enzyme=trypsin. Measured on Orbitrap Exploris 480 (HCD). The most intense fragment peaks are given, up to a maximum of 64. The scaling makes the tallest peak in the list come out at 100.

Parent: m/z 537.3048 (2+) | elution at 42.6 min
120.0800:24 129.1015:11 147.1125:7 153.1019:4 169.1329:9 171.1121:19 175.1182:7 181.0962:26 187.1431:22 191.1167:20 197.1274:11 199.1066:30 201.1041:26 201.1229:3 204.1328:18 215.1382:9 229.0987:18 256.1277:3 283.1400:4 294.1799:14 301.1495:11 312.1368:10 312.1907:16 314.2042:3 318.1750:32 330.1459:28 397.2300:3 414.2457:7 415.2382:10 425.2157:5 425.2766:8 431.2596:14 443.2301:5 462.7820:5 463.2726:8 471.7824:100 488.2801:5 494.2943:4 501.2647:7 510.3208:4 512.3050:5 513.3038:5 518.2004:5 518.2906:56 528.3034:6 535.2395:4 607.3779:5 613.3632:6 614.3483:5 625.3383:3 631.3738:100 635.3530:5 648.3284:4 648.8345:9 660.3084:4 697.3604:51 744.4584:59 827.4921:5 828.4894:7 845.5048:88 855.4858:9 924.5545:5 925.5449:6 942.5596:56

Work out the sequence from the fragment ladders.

The precursor appears at m/z 537.3048 with charge 2+; its neutral mass is 1072.595 Da.

The y series goes from the C-terminus, and its starting value is water plus a proton (19.018):
y1 147.1125: +128.0947 = K
y2 204.1328: +57.0203 = G
y3 318.1750: +114.0422 = N
y4 431.2596: +113.0846 = L/I
y5 518.2906: +87.0310 = S
y6 631.3738: +113.0832 = L/I
y7 744.4584: +113.0846 = L/I
y8 845.5048: +101.0464 = T
y9 942.5596: +97.0548 = P
Step from the last y ion to MH+: 131.04 = M

In the b series, reading runs from the N-terminus and begins at a proton (1.007):
b2 229.0987: +228.0914 = perhaps D + L/I, or E + V, or M + P, or N + N (order unknown)
b3 330.1459: +101.0472 = T
b4 443.2301: +113.0842 = L/I

For the matched peptide, MPTILSINGK, the calculated mass is 1072.595 Da. The ladders do not distinguish L from I.

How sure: confident
Peak annotations: 147.11 -> y1, 204.13 -> y2, 318.18 -> y3, 431.26 -> y4, 518.29 -> y5, 631.37 -> y6, 744.46 -> y7, 845.50 -> y8, 942.56 -> y9, 471.78 -> y9^2, 229.10 -> b2, 330.15 -> b3, 443.23 -> b4, 129.10 -> y1-H2O, 301.15 -> y3-NH3, 501.26 -> y5-NH3, 613.36 -> y6-H2O, 614.35 -> y6-NH3, 827.49 -> y8-H2O, 924.55 -> y9-H2O, 462.78 -> y9-H2O^2, 463.27 -> y9-NH3^2, 312.14 -> b3-H2O, 425.22 -> b4-H2O, 625.34 -> b6-H2O, 201.10 -> a2, 415.24 -> a4, 171.11 -> PT-CO internal, 181.10 -> PT-H2O internal, 187.14 -> TI-CO internal, 197.13 -> TI-H2O internal, 199.11 -> PT internal, 201.12 -> LS internal, 215.14 -> TI internal, 294.18 -> PTI-H2O internal, 312.19 -> PTI internal, 314.20 -> ILS internal, 425.28 -> PTIL internal, 512.31 -> PTILS internal